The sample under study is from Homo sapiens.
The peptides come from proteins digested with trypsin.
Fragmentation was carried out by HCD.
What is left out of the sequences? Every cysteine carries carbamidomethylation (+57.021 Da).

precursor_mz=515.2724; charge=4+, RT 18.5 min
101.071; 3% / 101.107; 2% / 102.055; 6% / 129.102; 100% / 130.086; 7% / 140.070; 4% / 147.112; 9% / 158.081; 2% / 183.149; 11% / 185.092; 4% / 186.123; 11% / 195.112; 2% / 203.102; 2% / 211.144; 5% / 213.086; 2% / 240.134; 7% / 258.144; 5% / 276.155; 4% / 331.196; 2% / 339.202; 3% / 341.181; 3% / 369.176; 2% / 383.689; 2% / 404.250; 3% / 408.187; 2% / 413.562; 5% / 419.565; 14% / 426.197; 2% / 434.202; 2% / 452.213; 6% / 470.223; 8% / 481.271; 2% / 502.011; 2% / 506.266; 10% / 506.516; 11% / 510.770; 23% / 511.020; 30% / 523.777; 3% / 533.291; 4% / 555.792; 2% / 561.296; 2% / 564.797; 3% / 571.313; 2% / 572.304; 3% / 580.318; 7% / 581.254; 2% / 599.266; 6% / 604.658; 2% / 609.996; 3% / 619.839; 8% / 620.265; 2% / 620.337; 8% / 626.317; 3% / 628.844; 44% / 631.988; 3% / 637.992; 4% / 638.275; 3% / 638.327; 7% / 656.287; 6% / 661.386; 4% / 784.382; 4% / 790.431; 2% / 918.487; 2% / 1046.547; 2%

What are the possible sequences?
ETKEEGKPLQQEKEKEK (confidence 0.99)

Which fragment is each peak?
147.112 = y1, 276.155 = y2, 404.250 = y3, 533.291 = y4, 661.386 = y5, 331.196 = y5++, 790.431 = y6, 918.487 = y7, 1046.547 = y8, 523.777 = y8++, 580.318 = y9++, 628.844 = y10++, 419.565 = y10+++, 481.271 = y12+++, 609.996 = y15+++, 637.992 = b16+++, 129.102 = y1-H2O, 130.086 = y1-NH3, 258.144 = y2-H2O, 571.313 = y9-H2O++, 619.839 = y10-H2O++, 620.337 = y10-NH3++, 213.086 = b2-H2O, 341.181 = b3-H2O, 470.223 = b4-H2O, 599.266 = b5-H2O, 656.287 = b6-H2O, 784.382 = b7-H2O, 626.317 = b11-NH3++, 102.055 = a1, 203.102 = a2, 510.770 = precursor-H2O++++, 511.020 = precursor-NH3++++, 183.149 = int PL-CO, 186.123 = int GK, 211.144 = int PL, 339.202 = int PLQ, 101.071 = imm(Q), 101.107 = imm(K), 638.327 = b16+++ 13C

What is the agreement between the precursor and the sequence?
We calculate m/z 515.2733, so the error is -1.7 ppm.

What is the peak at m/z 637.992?
Assignment for m/z 637.992: b16+++, i.e. the first 16 residues (ETKEEGKPLQQEKEKE), charge 3+.

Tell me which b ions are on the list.
b16.